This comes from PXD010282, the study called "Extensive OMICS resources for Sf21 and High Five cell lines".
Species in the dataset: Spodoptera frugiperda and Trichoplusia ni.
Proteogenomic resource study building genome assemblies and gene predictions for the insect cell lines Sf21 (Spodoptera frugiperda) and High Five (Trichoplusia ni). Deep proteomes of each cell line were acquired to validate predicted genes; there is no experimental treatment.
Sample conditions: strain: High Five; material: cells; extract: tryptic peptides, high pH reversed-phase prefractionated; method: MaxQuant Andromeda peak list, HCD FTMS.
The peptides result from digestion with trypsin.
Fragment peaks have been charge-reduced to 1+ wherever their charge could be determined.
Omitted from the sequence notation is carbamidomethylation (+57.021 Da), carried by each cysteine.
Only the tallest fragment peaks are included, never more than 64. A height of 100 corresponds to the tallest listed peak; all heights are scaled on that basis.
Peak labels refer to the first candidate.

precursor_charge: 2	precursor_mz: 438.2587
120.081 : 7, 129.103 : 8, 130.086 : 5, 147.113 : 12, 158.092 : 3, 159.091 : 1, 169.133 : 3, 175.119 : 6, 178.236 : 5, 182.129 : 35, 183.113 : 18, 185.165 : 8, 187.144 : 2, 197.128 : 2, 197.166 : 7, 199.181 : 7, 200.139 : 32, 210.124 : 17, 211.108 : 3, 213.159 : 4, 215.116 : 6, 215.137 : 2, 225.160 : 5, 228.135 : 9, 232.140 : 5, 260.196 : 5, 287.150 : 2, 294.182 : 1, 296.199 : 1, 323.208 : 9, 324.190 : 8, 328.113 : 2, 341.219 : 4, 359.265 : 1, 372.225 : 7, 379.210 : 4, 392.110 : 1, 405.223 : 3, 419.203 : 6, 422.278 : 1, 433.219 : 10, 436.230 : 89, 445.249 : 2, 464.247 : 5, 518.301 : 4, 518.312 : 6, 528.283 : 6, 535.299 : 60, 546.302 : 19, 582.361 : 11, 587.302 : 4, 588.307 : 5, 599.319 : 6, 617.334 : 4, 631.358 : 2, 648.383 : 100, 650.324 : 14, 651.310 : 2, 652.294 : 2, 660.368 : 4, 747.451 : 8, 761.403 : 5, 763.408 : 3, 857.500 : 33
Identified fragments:
  175.119 y1 +R
  232.140 y2 +G
  379.210 y3 +F
  436.230 y4 +G
  535.299 y5 +V
  648.383 y6 +L
  747.451 y7 +V
  228.135 b2 +QV
  341.219 b3 +L
  158.092 y1-NH3
  215.116 y2-NH3
  419.203 y4-NH3
  631.358 y6-NH3
  210.124 b2-H2O
  211.108 b2-NH3
  323.208 b3-H2O
  324.190 b3-NH3
  422.278 b4-H2O
  200.139 a2
  185.165 internal VL-CO
  213.159 internal VL
  120.081 imm(F)
Leading candidate: QVLVGFGR
Certainty: confident, 99%
Other possibilities: none in contention
Modifications: none | Mass error: +0.4 ppm | Matched intensity: 58% | Cleavages seen: 7 of 7 | Observed mass: 874.503 Da | Residues the ladder does not order: none